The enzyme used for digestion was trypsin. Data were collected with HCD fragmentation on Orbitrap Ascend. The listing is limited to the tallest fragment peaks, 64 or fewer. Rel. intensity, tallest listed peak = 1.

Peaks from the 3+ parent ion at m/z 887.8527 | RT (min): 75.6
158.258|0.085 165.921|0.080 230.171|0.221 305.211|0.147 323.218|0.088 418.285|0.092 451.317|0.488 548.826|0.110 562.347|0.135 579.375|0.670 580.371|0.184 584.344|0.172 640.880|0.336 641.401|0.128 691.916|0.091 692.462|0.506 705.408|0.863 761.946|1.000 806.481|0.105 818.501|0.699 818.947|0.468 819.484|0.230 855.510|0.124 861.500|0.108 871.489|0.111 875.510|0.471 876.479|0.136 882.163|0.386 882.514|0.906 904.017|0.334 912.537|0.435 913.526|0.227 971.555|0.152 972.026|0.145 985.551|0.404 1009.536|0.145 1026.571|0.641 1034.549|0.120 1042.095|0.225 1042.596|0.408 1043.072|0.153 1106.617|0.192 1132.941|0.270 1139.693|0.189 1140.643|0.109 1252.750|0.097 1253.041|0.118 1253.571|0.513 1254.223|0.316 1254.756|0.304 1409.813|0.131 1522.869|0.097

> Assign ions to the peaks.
{"451.32": "y1", "579.38": "y2", "692.46": "y3", "855.51": "y4", "912.54": "y5", "1026.57": "y6", "1139.69": "y7", "1252.75": "y8", "548.83": "b4++", "584.34": "b5++", "640.88": "b6++", "1409.81": "b7", "705.41": "b7++", "1522.87": "b8", "761.95": "b8++", "818.50": "b9++", "875.51": "b10++", "904.02": "b11++", "985.55": "b12++", "1042.10": "b13++", "562.35": "y2-NH3", "882.16": "precursor-NH3+++", "305.21": "cleaved tag", "1042.60": "b13++ M+1"}

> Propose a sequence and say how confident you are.
(+304.21)-TK(+304.21)EEALELINGYIQK(+304.21) [0.99]

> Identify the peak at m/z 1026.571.
The annotation at m/z 1026.571 is y6, which stands for the last 6 residues (NGYIQK), charge 1+.

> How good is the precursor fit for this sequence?
Theoretical m/z 887.8596; mass error -7.8 ppm.

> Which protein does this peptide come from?
Peptidyl-prolyl cis-trans isomerase NIMA-interacting 1 (PIN1, Q13526, Homo sapiens), residues 81 to 95; number of other genes with the same peptide: 1.

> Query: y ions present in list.
y1, y2, y3, y4, y5, y6, y7 and y8.